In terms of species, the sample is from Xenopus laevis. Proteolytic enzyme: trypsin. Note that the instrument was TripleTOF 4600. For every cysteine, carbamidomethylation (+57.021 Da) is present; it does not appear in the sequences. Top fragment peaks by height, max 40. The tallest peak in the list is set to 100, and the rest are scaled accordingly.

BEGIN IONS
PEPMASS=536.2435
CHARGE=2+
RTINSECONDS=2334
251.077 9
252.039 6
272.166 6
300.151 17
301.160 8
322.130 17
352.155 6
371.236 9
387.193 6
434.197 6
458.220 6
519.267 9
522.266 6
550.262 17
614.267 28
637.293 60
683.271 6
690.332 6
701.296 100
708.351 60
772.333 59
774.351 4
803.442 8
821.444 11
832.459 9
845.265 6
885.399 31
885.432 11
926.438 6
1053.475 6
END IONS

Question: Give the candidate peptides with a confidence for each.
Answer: {"GELASYEM(ox)R": 0.99}

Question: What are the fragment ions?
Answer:
701.296	y5
637.293	y5-CH4SO
772.333	y6
885.399	y7
614.267	y4
300.151	b3
550.262	y4-CH4SO
434.197	y7-H2O²⁺
458.220	b5
683.271	y5-H2O

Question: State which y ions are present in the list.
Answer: y4, y5, y6 and y7.

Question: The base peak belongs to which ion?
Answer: m/z 701.296, ion y5, the last 5 residues (SYEMR), charge 1+.

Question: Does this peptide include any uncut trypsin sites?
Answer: No site was missed.

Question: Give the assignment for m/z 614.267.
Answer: m/z 614.267 is labelled y4, which refers to the last 4 residues (YEMR), charge 1+.